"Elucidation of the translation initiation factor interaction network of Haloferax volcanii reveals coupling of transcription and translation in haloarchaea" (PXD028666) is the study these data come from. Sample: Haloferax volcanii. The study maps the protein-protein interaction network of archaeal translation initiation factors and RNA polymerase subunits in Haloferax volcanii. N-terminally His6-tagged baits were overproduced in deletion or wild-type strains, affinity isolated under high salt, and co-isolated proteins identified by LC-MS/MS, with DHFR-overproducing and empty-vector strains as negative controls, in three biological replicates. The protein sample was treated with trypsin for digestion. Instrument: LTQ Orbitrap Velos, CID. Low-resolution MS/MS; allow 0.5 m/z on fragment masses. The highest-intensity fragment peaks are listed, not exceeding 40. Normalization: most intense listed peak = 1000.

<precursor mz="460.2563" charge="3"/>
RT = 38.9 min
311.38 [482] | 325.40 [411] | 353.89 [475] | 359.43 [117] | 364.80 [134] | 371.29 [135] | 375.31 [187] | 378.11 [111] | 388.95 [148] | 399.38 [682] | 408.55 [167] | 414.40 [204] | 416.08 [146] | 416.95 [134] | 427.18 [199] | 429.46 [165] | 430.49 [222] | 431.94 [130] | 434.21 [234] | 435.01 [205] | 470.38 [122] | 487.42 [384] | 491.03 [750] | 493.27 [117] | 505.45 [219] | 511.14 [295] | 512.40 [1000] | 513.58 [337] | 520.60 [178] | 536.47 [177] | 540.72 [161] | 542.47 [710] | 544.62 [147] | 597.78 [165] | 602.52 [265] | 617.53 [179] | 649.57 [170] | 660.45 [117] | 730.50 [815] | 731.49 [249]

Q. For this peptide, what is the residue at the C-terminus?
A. R, that is, arginine.

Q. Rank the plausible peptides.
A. RLEIHGADQIAR
Confidence in the match: 99%
Also possible: n/a

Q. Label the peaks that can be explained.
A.
325.40 → b5(2+)
353.89 → b6(2+)
359.43 → y3
399.38 → b3
470.38 → y4-17
487.42 → y4
491.03 → y9(2+)
511.14 → b9(2+)
512.40 → b4
513.58 → b4 isotope
602.52 → y5
649.57 → b5
730.50 → y7
731.49 → y7 isotope

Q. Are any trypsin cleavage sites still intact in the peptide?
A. The sequence shows 1: after R1.